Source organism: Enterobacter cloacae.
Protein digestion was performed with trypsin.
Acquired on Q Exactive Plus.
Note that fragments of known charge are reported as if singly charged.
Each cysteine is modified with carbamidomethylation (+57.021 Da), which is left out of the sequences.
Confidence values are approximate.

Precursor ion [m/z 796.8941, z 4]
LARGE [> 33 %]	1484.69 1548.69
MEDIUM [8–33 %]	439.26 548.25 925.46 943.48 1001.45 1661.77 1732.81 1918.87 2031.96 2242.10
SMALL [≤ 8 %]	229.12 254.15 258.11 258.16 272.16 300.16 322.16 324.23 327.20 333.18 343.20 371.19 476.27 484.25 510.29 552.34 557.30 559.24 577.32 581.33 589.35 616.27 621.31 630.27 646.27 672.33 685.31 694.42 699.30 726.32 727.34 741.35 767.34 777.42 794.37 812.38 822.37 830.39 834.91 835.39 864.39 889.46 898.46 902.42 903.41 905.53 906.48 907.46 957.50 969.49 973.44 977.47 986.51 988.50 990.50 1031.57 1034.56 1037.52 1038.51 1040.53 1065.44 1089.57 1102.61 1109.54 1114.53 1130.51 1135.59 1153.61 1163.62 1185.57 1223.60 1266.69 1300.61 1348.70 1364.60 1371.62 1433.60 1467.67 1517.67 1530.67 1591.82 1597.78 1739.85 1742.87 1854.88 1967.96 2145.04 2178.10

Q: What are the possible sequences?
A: ALSDN[+0.9840]GASLLPLLDAALPSGIENEHHPEM[+15.9949]R
ID confidence: probable, 95%
Runners-up: none in contention

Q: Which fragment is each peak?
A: y2 (322.16); y4 (548.25); y5 (685.31); y6 (822.37); y11 (1364.60); y12^2+ (726.32); y13 (1548.69); y14 (1661.77); y15 (1732.81); y16^2+ (902.42); y17 (1918.87); y18 (2031.96); y19 (2145.04); y20 (2242.10); y29^3+ (1038.51); b3 (272.16); b6 (559.24); b9 (830.39); b10 (943.48); b11 (1040.53); b12 (1153.61); b13 (1266.69); y2-CH4SO (258.16); y4-CH4SO (484.25); y5-CH4SO (621.31); y11-CH4SO (1300.61); y13-CH4SO (1484.69); y13-H2O (1530.67); y14-CH4SO (1597.78); y16-CH4SO (1739.85); y17-CH4SO (1854.88); y18-CH4SO (1967.96); y20-CH4SO (2178.10); b3-H2O (254.15); b8-H2O (699.30); b9-H2O (812.38); b10-H2O (925.46); LD internal (229.12); DAA internal (258.11); LDA internal (300.16); LLP internal (324.23); LDAA internal (371.19); PLLD internal (439.26); PLLDA internal (510.29); PLLDAA internal (581.33)

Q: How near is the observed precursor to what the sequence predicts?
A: The calculated value is m/z 796.8949, and the resulting error is -1.1 ppm.

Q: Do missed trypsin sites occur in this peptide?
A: No missed sites.